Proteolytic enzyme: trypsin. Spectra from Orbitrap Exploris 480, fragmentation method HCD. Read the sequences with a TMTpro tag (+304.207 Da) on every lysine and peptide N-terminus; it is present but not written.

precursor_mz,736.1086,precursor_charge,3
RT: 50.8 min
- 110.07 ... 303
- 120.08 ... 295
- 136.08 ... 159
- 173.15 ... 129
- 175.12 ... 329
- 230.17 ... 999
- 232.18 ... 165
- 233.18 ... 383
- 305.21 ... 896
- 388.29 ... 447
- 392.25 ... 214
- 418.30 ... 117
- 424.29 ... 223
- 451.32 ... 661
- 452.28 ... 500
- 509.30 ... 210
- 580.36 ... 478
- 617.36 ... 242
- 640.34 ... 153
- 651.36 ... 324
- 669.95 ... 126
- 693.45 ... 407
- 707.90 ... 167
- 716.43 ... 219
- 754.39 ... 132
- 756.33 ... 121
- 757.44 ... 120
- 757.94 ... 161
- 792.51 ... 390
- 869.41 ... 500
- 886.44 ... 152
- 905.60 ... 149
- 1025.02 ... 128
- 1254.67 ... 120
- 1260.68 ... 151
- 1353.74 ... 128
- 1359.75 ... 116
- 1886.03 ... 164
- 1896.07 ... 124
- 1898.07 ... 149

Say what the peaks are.
imm(F) (120.08) | cleaved tag (305.21) | a1 (424.29) | y1 (451.32) | b1 (452.28) | b2 (509.30) | y2 (580.36) | b3 (640.34) | b6++ (651.36) | y3 (693.45) | b7++ (707.90) | b4 (754.39) | b8++ (757.44) | b8++ isotope (757.94) | y4 (792.51) | b5 (869.41) | y5 (905.60)

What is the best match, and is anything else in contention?
FGMNDKIVIEK
Chance of being right: 99%
Runners-up: none

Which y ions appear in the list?
y1, y2, y3, y4 and y5.